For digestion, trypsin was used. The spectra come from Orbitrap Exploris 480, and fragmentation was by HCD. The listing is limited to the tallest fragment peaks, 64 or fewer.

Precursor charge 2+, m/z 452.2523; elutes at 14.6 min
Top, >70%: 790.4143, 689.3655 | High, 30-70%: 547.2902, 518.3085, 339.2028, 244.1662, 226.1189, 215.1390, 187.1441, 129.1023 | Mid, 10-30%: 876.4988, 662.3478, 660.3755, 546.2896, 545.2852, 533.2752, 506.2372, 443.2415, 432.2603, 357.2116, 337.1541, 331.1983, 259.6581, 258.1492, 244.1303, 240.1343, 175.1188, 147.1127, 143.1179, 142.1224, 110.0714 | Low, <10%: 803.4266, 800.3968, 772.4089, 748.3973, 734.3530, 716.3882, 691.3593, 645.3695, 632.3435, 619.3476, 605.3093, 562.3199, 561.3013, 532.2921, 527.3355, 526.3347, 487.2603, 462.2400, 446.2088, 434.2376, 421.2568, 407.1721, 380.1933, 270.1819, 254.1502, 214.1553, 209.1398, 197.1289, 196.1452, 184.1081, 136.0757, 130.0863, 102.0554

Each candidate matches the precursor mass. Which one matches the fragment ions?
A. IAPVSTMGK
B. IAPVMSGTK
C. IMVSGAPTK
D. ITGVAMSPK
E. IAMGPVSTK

The answer is D.

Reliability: firm
What each peak is: 147.11 -> y1 +K; 244.17 -> y2 +P; 331.20 -> y3 +S; 462.24 -> y4 +M; 533.28 -> y5 +A; 632.34 -> y6 +V; 689.37 -> y7 +G; 790.41 -> y8 +T; 215.14 -> b2 +IT; 129.10 -> y1-H2O; 130.09 -> y1-NH3; 772.41 -> y8-H2O; 197.13 -> b2-H2O; 254.15 -> b3-H2O; 187.14 -> a2